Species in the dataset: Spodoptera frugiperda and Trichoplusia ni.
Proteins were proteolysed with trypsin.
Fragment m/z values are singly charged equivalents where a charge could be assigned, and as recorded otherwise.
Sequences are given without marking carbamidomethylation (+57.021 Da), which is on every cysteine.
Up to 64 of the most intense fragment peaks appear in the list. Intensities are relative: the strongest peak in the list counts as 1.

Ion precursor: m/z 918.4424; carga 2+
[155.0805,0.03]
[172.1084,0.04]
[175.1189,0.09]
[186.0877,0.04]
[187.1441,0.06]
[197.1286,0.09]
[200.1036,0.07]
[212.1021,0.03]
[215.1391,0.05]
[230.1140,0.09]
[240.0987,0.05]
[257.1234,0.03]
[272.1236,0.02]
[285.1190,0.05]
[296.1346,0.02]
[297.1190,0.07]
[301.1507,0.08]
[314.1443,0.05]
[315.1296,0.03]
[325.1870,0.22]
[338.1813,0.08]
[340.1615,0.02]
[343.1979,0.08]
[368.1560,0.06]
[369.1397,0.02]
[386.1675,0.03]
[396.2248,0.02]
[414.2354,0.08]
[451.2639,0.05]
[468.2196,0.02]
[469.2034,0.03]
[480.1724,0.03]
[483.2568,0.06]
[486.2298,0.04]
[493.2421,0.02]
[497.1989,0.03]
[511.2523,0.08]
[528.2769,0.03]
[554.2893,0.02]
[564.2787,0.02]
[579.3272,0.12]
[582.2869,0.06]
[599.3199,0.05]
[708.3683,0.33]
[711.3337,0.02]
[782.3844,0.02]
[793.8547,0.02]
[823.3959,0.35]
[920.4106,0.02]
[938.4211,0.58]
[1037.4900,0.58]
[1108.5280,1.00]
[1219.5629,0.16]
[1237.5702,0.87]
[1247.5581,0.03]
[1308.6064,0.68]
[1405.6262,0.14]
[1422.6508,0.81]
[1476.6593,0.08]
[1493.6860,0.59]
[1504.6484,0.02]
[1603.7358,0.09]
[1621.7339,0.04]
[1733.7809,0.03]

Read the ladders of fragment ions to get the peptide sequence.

For the precursor at m/z 918.4424 in charge state 2+, the neutral mass is 1834.870 Da.

With water plus a proton (19.018) as the starting point, the y ladder from the C-terminus reads:
y1 175.1189: +156.1011 = R
y2 338.1813: +163.0624 = Y
y3 451.2639: +113.0826 = L/I
y4 579.3272: +128.0633 = Q
y5 708.3683: +129.0411 = E
y6 823.3959: +115.0276 = D
y7 938.4211: +115.0252 = D
y8 1037.4900: +99.0689 = V
y9 1108.5280: +71.0380 = A
y10 1237.5702: +129.0422 = E
y11 1308.6064: +71.0362 = A
y12 1422.6508: +114.0444 = N
y13 1493.6860: +71.0352 = A
y14 1621.7339: +128.0479 = Q
Difference between MH+ and the last y ion: 214.14 = a gap, perhaps L/I + T

b series, read from the N-terminus, starting from a proton (1.007):
b2 215.1391: +214.1318 = a gap, perhaps L/I + T
b3 343.1979: +128.0588 = Q
b4 414.2354: +71.0375 = A
b5 528.2769: +114.0415 = N
b6 599.3199: +71.0430 = A

So far the sequence reads [214.1318 Da]QANAEAVDDEQLYR, with masses in place of the unread parts. Mass does not tell L from I, so L stands for either.

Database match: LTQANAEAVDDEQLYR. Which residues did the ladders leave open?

The gap of 214.1318 is LT, calculated 214.132.
The peptide's calculated mass is 1834.870 Da.

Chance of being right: 99%
Peak labels: {"y9": 1108.5280, "y10": 1237.5702, "y12": 1422.6508, "y11": 1308.6064, "y13": 1493.6860, "y7": 938.4211, "y8": 1037.4900, "y6": 823.3959, "y5": 708.3683, "b3-H2O": 325.1870, "y10-H2O": 1219.5629, "y12-NH3": 1405.6262, "y4": 579.3272, "b2-H2O": 197.1286, "internal TQ": 230.1140, "y1": 175.1189, "y14-H2O": 1603.7358, "y13-NH3": 1476.6593, "y2": 338.1813, "b3": 343.1979, "b4": 414.2354, "internal TQA": 301.1507, "b5-NH3": 511.2523, "internal NAE-H2O": 297.1190, "internal QA": 200.1036, "b6-NH3": 582.2869, "a2": 187.1441, "y3": 451.2639, "b6": 599.3199, "b2": 215.1391, "internal QAN": 314.1443, "y14": 1621.7339, "internal AN": 186.0877, "internal QA-CO": 172.1084, "internal ANAE": 386.1675, "b5": 528.2769, "internal TQ-H2O": 212.1021, "internal ANA": 257.1234, "internal NAE": 315.1296, "b4-H2O": 396.2248, "b7-NH3": 711.3337, "internal AEA": 272.1236, "y7-H2O": 920.4106}